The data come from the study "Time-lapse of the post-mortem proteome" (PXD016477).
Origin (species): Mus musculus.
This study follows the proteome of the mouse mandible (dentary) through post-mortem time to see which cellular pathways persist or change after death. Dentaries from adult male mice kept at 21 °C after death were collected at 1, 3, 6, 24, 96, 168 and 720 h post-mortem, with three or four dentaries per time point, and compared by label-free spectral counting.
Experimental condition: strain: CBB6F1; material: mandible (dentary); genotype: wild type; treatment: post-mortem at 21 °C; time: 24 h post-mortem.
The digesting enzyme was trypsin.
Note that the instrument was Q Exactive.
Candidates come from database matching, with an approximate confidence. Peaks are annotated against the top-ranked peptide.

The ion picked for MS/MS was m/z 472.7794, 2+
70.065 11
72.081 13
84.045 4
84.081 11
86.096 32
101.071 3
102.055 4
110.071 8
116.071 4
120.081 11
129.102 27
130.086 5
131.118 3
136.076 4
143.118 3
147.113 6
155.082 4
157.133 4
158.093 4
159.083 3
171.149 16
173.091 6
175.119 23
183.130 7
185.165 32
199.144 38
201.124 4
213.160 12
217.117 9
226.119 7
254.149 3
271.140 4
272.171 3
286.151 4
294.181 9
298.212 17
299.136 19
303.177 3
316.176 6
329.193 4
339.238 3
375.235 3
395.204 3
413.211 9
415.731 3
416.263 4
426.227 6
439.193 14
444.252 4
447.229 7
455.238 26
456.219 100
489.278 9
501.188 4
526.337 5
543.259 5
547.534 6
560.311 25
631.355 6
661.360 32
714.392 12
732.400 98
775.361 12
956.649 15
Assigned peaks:
mz,ion
175.119,y1 +R
375.235,y3 +LS
489.278,y4 +N
560.311,y5 +A
661.360,y6 +T
732.400,y7 +A
213.160,b2 +VI
158.093,y1-NH3
714.392,y7-H2O
185.165,a2
72.081,Imm-V
86.096,Imm-L/I
Candidates:
- VIATANLSR (confident, 99%)
Modified residues: none
Theoretical neutral mass: 943.5451 Da
Precursor error: -0.9 ppm
Precursor neutral mass: 943.544 Da
Cleavage: one end was not made by the enzyme
Order not fixed by the main ion series: V1-I2, L7-S8